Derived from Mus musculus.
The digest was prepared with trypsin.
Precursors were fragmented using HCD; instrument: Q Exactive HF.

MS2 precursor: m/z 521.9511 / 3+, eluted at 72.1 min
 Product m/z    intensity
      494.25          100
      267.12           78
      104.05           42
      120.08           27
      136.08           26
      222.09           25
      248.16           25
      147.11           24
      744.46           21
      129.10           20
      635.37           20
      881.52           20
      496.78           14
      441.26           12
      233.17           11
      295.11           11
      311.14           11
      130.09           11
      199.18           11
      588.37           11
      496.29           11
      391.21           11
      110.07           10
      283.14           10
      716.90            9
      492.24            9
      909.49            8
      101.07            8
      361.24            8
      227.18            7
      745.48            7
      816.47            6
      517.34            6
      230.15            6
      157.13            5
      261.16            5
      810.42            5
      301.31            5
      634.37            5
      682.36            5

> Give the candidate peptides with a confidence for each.
MYFIQHGVAGVITK, probability 99%

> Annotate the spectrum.
147.11: y1
248.16: y2
361.24: y3
517.34: y5
588.37: y6
744.46: y8
881.52: y9
441.26: y9++
635.37: y12++
716.90: y13++
295.11: b2
129.10: y1-H2O
130.09: y1-NH3
230.15: y2-H2O
496.29: y10-H2O++
496.78: y10-NH3++
267.12: a2
233.17: int FI-CO
261.16: int FI
283.14: int YF-CO
311.14: int YF
101.07: immonium Q
104.05: immonium M
110.07: immonium H
120.08: immonium F
136.08: immonium Y

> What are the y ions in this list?
y1, y2, y3, y5, y6, y8, y9, y12 and y13.